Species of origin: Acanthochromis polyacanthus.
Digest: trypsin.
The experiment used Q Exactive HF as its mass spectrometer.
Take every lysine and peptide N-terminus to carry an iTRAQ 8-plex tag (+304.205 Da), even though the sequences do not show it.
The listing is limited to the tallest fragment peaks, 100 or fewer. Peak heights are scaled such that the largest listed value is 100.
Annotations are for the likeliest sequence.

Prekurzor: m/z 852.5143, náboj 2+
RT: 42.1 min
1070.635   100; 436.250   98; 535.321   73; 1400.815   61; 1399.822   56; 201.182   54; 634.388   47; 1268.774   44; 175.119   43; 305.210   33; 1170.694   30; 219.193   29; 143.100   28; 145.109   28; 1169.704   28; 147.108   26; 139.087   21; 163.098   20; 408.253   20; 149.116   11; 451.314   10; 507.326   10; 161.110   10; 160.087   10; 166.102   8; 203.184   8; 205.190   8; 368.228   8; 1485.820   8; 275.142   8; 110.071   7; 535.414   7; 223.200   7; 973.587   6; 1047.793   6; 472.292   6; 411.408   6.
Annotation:
y1 175.119
whole tag 305.210
y3-NH3 368.228
a1 408.253
b1 436.250
y4 472.292
a2 507.326
b2 535.321
b3 634.388
y9 973.587
y10 1070.635
y11 1169.704
y12 1268.774
ID: MVVPVAALFSPLR
Certainty: 99%
Other possibilities: n/a
Modified residues: only the fixed ones; Formula: C73[13C]7H134N19[15N]O18S; Monoisotopic mass: 1703.0111 Da; Bonds covered: 6 of 12; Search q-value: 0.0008; Order not shown by the fragments: V5-F9, S10-L12